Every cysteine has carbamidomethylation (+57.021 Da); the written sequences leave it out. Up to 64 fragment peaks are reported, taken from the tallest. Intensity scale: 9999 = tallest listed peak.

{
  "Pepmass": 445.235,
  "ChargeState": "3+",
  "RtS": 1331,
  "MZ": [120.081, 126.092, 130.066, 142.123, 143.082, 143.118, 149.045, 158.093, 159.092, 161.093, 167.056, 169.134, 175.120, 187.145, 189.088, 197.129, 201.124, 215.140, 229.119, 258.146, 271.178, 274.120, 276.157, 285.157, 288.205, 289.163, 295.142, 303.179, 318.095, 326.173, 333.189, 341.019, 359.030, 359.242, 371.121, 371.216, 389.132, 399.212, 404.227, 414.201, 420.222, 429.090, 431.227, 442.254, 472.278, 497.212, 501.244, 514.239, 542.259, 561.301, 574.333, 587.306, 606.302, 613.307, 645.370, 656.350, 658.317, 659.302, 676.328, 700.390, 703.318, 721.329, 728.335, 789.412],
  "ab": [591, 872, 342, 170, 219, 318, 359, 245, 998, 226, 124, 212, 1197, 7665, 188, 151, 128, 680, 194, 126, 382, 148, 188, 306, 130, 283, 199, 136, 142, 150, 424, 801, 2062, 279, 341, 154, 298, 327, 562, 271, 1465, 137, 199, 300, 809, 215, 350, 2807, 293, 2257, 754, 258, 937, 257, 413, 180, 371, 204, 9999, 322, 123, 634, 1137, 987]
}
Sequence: K[+42.0106]NEQFAK[+42.0106]TQR
Confidence: 40%
Observed mass: 1332.683 Da
What each peak is: 120.08 is immonium F, 126.09 is immonium K(ac)-NH3, 143.08 is b2^2, 143.12 is a1, 158.09 is y1-NH3, 175.12 is y1, 285.16 is b2, 303.18 is y2, 404.23 is y3, 414.20 is b3, 542.26 is b4, 574.33 is y4, 645.37 is y5

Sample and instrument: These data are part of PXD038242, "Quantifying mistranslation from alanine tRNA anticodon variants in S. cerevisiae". The sample was sourced from Saccharomyces cerevisiae. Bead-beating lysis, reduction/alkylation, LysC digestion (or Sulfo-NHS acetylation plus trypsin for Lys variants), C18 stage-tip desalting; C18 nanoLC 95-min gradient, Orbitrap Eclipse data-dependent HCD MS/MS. Conditions of this sample: material: cells; medium: medium lacking leucine and uracil. Protease: trypsin. Fragmentation was carried out by HCD, with Orbitrap Eclipse as the instrument.